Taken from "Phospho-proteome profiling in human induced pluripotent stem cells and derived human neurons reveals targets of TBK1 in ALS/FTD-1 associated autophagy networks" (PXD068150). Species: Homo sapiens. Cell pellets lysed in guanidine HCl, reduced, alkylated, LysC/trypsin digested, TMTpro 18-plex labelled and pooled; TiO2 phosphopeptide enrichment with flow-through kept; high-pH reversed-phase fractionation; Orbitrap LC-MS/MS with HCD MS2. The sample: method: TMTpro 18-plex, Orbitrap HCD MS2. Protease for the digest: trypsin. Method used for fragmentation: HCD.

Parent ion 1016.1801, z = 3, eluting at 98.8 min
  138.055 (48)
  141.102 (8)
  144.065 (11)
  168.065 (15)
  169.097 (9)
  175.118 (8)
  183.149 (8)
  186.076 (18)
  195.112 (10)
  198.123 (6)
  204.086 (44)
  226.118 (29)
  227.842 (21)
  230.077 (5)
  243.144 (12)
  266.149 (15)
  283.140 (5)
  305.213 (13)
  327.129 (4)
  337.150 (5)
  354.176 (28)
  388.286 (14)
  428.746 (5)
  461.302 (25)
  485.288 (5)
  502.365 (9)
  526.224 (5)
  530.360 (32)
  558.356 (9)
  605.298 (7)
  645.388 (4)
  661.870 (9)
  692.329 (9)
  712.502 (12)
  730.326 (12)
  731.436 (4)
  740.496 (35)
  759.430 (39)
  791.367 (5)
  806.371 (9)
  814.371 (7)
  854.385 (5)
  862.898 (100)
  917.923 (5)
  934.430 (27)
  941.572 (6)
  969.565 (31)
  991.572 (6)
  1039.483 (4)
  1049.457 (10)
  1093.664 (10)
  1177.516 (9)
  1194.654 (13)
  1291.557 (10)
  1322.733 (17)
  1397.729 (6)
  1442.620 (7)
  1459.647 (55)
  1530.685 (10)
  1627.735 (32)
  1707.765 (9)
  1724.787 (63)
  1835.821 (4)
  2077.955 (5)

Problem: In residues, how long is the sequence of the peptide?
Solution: Residues: 25.

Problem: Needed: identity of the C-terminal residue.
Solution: That is arginine (R).

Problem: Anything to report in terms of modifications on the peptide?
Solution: Yes. To report: a TMTpro tag on K4.

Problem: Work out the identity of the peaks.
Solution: 175.118 y1 +R, 605.298 y5, 692.329 y6 +S, 806.371 y7 +N, 934.430 y8 +Q, 1049.457 y9 +D, 1177.516 y10 +Q, 1291.557 y11 +N, 1459.647 y13 +PA, 730.326 y13(2+), 1530.685 y14 +A, 1627.735 y15 +P, 814.371 y15(2+), 1724.787 y16 +P, 862.898 y16(2+), 2077.955 y19 +PQQ, 1039.483 y19(2+), 230.077 b2 +ND, 327.129 b3 +P, 759.430 b4 +K(+304.21), 428.746 b5(2+) +P, 969.565 b6 +L, 485.288 b6(2+), 1322.733 b9 +PQQ, 661.870 b9(2+), 1442.620 y13-NH3, 1707.765 y16-NH3, 854.385 y16-NH3(2+), 1835.821 y17-NH3, 917.923 y17-H2O(2+), 731.436 a4, 941.572 a6, 141.102 int PA-CO, 169.097 int PA, 195.112 int PP, 198.123 int PQ-CO, 226.118 int PQ, 266.149 int PPA, 283.140 int PAN, 354.176 int PQQ, 502.365 int PK(+304.21)-CO, 526.224 int PANQD, 530.360 int PK(+304.21), 645.388 int DPK(+304.21), 740.496 int PK(+304.21)PL, 305.213 intact tag

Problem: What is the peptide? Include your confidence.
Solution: NDPK(+304.21)PLPQQPPAPANQDQNSSQNTR
Assignment confidence: near certain, 99%

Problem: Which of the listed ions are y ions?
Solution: y1, y5, y6, y7, y8, y9, y10, y11, y13, y14, y15, y16 and y19.

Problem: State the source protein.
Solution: B-cell CLL/lymphoma 9 protein (BCL9, O00512), residues 229 to 253.

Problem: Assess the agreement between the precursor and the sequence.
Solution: m/z (calc) = 1016.1802; error = -0.1 ppm.